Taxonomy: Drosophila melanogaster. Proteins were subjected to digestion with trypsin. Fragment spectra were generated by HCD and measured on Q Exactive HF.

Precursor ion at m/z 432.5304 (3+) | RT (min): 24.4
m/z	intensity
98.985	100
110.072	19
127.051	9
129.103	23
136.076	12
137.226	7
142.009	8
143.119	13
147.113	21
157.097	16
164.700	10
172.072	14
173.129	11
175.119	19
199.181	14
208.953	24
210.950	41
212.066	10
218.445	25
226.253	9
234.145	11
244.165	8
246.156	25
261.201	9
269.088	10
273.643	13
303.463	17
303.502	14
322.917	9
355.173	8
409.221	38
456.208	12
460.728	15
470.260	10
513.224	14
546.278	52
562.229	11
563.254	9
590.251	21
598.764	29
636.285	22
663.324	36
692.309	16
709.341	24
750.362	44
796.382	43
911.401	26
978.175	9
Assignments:
175.119: y1 +R
246.156: y2 +A
409.221: y3 +Y
546.278: y4 +H
273.643: y4^2+
709.341: y5 +Y
355.173: y5^2+
796.382: y6 +S
911.401: y7 +D
456.208: y7^2+
513.224: y8^2+ +N
598.764: y10^2+ +GN
157.097: b2 +VG
692.309: y5-17
590.251: y10-17^2+
129.103: a2
172.072: int GN
110.072: Imm-H
136.076: Imm-Y
Proposed sequence: VGNNDSYHYAR (0.99)
Mods: none; Bonds covered: 10 of 10; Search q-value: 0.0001; Measured neutral mass: 1294.569 Da; Stretches of unproven order: none